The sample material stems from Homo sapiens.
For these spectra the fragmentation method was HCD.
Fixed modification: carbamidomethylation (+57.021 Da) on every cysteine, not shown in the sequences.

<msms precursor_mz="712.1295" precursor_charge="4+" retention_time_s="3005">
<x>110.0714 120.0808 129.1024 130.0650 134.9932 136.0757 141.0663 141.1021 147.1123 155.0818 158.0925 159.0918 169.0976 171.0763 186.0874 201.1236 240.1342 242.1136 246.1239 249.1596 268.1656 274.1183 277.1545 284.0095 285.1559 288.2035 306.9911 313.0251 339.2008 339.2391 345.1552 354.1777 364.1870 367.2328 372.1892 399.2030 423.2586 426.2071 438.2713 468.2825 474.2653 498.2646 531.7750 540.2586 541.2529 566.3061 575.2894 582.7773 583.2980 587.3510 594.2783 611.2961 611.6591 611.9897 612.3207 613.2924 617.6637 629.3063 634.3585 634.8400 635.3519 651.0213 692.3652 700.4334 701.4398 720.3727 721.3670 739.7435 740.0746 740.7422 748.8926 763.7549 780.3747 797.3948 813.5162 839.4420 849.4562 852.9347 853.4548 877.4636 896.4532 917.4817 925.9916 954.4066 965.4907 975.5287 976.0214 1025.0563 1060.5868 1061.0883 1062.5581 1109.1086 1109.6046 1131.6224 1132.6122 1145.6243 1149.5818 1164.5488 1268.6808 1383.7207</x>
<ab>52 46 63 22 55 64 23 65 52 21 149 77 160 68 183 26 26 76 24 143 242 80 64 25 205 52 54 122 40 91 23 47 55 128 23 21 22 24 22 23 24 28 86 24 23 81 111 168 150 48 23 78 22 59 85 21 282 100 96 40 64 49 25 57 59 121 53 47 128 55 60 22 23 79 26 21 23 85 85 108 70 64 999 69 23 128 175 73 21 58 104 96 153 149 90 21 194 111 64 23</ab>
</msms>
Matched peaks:
m/z 147.1123: y1
m/z 423.2586: y3
m/z 634.3585: y5
m/z 474.2653: y8^2
m/z 1131.6224: y10
m/z 566.3061: y10^2
m/z 1268.6808: y11
m/z 634.8400: y11^2
m/z 1383.7207: y12
m/z 692.3652: y12^2
m/z 748.8926: y13^2
m/z 877.4636: y16^2
m/z 925.9916: y17^2
m/z 617.6637: y17^3
m/z 975.5287: y18^2
m/z 1025.0563: y19^2
m/z 1060.5868: y20^2
m/z 1109.1086: y21^2
m/z 739.7435: y21^3
m/z 186.0874: b2
m/z 285.1559: b3
m/z 372.1892: b4
m/z 629.3063: b6
m/z 797.3948: b8
m/z 896.4532: b9
m/z 129.1024: y1-18
m/z 917.4817: y17-17^2
m/z 354.1777: b4-18
m/z 540.2586: b5-18
m/z 611.2961: b6-18
m/z 780.3747: b8-17
m/z 158.0925: a2
m/z 141.1021: internal AP-28
m/z 155.0818: internal PG
m/z 169.0976: internal AP
m/z 201.1236: internal SL
m/z 240.1342: internal APA
m/z 242.1136: internal PGS
m/z 246.1239: internal SW-28
m/z 249.1596: internal YI-28
m/z 268.1656: internal PAV
m/z 274.1183: internal SW
m/z 277.1545: internal YI
m/z 339.2008: internal APAV
m/z 345.1552: internal SWA
m/z 367.2328: internal PAVV
m/z 468.2825: internal PGSLI
m/z 498.2646: internal PSGQK
m/z 110.0714: imm(H)
m/z 136.0757: imm(Y)
m/z 159.0918: imm(W)
m/z 1109.6046: y21^2+i
ID: NAVSWAPAVVPGSLIDHPSGQKPNYIK
Confidence: high
Mods: none; Monoisotopic mass: 2844.4923 Da; Error: -1.2 ppm; Matched intensity: 61%; Protein match: Protein SEC13 homolog (SEC13, P55735); Location: 154-180; Order taken from the database: N1-A2, W5-A6, G12-L14, P18-S19, G20-K22, P23-N24, Y25-I26